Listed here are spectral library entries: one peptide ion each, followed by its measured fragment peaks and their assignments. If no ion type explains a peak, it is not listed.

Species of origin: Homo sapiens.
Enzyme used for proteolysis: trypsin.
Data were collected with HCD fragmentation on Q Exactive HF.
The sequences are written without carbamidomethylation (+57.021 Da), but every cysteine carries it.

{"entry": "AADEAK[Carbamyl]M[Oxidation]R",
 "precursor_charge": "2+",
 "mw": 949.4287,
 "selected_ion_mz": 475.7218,
 "m_z": [84.04,88.04,102.06,115.09,143.08,175.12,230.11,258.11,316.11,322.15,387.15,493.25,500.29,547.27,564.29,629.33,676.31,693.32,744.36,791.33,808.37],
 "rel": [96,132,116,1000,782,331,109,348,95,135,84,129,174,147,228,94,90,115,188,178,191],
 "assignment": ["imm. E-18","imm. D","imm. E","a2","b2","y1","a3","b3","internal ADE","y2","b4","y3","y4-64","y4-17","y4","y5-64","y5-17","y5","y6-64","y6-17","y6"]}
Chance of being right: 90%